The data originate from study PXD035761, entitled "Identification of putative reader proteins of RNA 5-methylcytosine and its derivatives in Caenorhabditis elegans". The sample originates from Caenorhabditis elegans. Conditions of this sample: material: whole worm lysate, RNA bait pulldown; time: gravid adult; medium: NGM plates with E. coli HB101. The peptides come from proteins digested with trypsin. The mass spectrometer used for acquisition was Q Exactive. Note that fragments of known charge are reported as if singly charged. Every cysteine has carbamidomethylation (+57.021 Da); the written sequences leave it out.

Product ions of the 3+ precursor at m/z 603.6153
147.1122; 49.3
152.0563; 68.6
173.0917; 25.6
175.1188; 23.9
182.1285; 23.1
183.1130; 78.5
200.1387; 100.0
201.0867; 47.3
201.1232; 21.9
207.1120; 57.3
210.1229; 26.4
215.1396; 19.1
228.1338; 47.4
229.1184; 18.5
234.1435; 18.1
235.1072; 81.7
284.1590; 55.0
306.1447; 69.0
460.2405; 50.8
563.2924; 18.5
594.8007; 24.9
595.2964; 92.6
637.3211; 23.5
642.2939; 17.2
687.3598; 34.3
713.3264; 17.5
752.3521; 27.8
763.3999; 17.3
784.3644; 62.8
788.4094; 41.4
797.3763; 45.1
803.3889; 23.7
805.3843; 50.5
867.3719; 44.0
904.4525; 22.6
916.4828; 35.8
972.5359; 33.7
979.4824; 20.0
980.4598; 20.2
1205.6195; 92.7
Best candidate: VTSVHSADPMAAYMNSK - 0.90
Modified residues: none | Measured neutral mass: 1807.824 Da | Order not fixed by the main ion series: V1-T2, S3-D8, P9-M10, Y13-N15
Marked peaks: 147.11 [y1]; 234.14 [y2]; 642.29 [y5]; 713.33 [y6]; 784.36 [y7]; 201.12 [b2]; 797.38 [b8]; 183.11 [b2-H2O]; 306.14 [internal AAY]